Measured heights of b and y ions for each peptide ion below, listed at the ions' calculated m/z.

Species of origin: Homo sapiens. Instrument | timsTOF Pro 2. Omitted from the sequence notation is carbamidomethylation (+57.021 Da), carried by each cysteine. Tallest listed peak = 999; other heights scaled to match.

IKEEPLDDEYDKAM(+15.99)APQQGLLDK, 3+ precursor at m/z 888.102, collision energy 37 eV
375.2238 700 y3
545.3293 461 y5
597.3243 502 b5
710.4083 451 b6
847.3849 56 b14(2+)
882.9034 999 b15(2+)
898.4993 522 y8
969.5364 289 y9
1146.5387 107 y20(2+)

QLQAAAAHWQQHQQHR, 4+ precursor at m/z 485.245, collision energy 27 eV
353.1806 281 y5(2+)
440.2365 685 y3
441.2456 500 b4
481.2392 410 y7(2+)
489.2512 595 b9(2+)
568.2950 763 y4
574.2788 977 y8(2+)
642.8083 758 y9(2+)
654.3569 999 b7
678.3268 819 y10(2+)
705.3539 685 y5
713.8454 819 y11(2+)
749.8685 780 b13(2+)
833.4125 488 y6
961.4711 303 y7

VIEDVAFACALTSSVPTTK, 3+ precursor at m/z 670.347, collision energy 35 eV
342.2024 577 b3
349.2082 482 y3
360.2003 770 y7(2+)
446.2609 989 y4
545.3293 393 y5
556.2977 393 b5
627.3348 726 b6
632.3614 547 y6
719.3934 765 y7
774.4033 134 b7
820.4411 522 y8
845.4404 567 b8
933.5251 999 y9
1004.5623 194 y10
1189.5922 601 b11

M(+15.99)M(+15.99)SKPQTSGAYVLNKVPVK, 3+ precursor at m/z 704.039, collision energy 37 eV
295.0781 376 b2
343.2340 599 y3
442.3024 290 y4
448.8000 400 y8(2+)
490.7124 533 b9(2+)
510.2051 319 b4
526.2310 480 b10(2+)
530.3317 388 y9(2+)
565.8502 461 y10(2+)
570.3973 276 y5
607.7626 262 b11(2+)
637.8770 207 y12(2+)
657.2969 309 b12(2+)
684.4403 773 y6
713.8389 285 b13(2+)
735.3164 224 b6
797.5244 999 y7
800.9565 797 y15(2+)
834.9078 295 b15(2+)
865.0040 285 y16(2+)
884.4420 274 b16(2+)
896.5928 169 y8
908.5200 345 y17(2+)
923.3961 224 b8
932.9684 202 b17(2+)
980.4176 314 b9
982.5026 438 b18(2+)
1051.4547 145 b10
1059.6561 81 y9
1187.7147 380 y11
1214.5181 288 b11
1313.5864 209 b12

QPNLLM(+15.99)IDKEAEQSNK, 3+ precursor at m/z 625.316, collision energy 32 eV
226.1186 659 b2
348.1877 433 y3
453.2456 279 b4
467.2354 612 y8(2+)
476.2463 469 y4
524.7489 691 y9(2+)
535.2892 559 b9(2+)
566.3297 358 b5
581.2910 276 y10(2+)
605.2889 780 y5
654.8087 999 y11(2+)
676.3260 834 y6
699.8503 591 b12(2+)
711.3506 501 y12(2+)
767.8927 559 y13(2+)
805.3687 813 y7
824.9142 476 y14(2+)
873.4406 376 y15(2+)
933.4636 508 y8
1048.4906 261 y9
1161.5746 308 y10

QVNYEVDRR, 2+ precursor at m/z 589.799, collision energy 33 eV
331.2201 999 y2
505.2405 930 b4
634.2831 704 b5
674.3580 811 y5
837.4213 565 y6
848.3785 597 b7
951.4643 842 y7
1004.4796 766 b8

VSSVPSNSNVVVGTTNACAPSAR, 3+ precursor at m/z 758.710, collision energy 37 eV
373.2082 713 b4
430.2408 791 y4
501.2780 309 y5
524.7457 999 y10(2+)
661.3086 494 y6
732.3458 696 y7
758.3679 651 b8
802.3965 466 y16(2+)
846.3887 590 y8
947.4363 561 y9
951.4603 875 y19(2+)
1048.4840 488 y10
1070.5476 225 b11
1105.5055 578 y11
1169.6161 472 b12
1204.5739 399 y12

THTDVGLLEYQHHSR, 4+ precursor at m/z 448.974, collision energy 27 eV
239.1139 629 b2
340.1616 621 b3
399.2099 736 y3
455.1885 999 b4
478.7203 518 y7(2+)
535.2623 733 y8(2+)
536.2688 403 y4
554.2569 500 b5
565.2798 603 b10(2+)
611.2784 548 b6
664.3274 651 y5
724.3624 374 b7
827.3907 278 y6
837.4465 426 b8
956.4333 355 y7

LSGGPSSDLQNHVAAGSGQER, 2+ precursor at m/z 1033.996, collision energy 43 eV
489.2416 469 y4
633.2951 999 y6
701.3101 516 b8
775.3693 408 y8
1011.4966 295 y10
1366.6823 685 y13

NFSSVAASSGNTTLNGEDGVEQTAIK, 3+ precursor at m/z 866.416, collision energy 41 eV
262.1186 839 b2
535.2511 468 b5
560.3402 516 y5
606.2882 584 b6
630.8069 999 y12(2+)
677.3253 670 b7
687.3490 632 y13(2+)
689.3828 622 y6
764.3574 659 b8
788.4512 430 y7
845.4727 500 y8
851.3893 330 b9
873.9288 829 y17(2+)
917.4449 712 y18(2+)
960.4996 266 y9
960.9609 744 y19(2+)
1022.4537 648 b11
1031.9980 563 y21(2+)
1089.5422 478 y10
1123.5015 622 b12
1146.5637 207 y11
1260.6067 436 y12

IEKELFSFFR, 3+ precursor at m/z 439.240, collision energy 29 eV
322.1874 862 y2
469.2558 917 y3
500.2715 650 b4
537.2925 944 y8(2+)
556.2878 835 y4
613.3555 965 b5
703.3562 999 y5
816.4403 746 y6
945.4828 972 y7